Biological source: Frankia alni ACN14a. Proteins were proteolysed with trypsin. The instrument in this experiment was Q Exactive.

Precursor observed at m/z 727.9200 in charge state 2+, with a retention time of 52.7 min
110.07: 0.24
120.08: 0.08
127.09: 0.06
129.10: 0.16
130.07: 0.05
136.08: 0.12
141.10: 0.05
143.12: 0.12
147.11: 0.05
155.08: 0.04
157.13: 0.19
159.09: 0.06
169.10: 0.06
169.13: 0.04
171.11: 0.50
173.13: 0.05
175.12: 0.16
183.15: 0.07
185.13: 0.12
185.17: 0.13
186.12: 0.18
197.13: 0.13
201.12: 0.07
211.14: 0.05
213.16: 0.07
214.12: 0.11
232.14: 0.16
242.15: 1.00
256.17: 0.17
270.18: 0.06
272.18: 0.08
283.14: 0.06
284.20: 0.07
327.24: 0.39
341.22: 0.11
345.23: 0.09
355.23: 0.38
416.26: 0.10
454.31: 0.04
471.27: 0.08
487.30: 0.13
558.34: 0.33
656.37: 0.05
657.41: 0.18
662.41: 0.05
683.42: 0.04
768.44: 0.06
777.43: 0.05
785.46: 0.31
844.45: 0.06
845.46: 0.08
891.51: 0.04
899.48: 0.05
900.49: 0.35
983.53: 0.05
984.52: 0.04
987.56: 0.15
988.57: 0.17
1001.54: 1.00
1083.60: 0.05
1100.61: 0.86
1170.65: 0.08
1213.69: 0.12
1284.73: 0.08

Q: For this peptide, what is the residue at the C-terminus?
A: Arginine, R.

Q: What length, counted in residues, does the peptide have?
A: 15 amino acid residues.

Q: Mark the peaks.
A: 143.12 is a2, 157.13 is int. AI-CO, 171.11 is b2, 173.13 is int. VT-CO, 175.12 is y1, 185.13 is int. AI, 185.17 is int. IV-CO, 201.12 is int. VT, 213.16 is int. IV, 214.12 is int. AAA, 232.14 is y2, 242.15 is b3, 256.17 is int. AAI, 284.20 is int. AIV, 327.24 is a4, 345.23 is y3, 355.23 is b4, 416.26 is y4, 454.31 is b5, 487.30 is y5, 558.34 is y6, 657.41 is y7, 768.44 is y8-NH3, 785.46 is y8, 900.49 is y9, 983.53 is y10-H2O, 1001.54 is y10, 1100.61 is y11, 1213.69 is y12, 1284.73 is y13

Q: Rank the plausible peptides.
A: VAAIVTDQVAAALGR
Match confidence: confident, 99%
Lower-ranked matches: nothing close

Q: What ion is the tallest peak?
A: m/z 242.15 represents b3, namely the first 3 residues (VAA), charge 1+.

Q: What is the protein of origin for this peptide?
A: ATP-dependent DNA helicase (FRAAL3805, Q0RJ65), residues 730 to 744.

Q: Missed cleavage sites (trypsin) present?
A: Count: 0.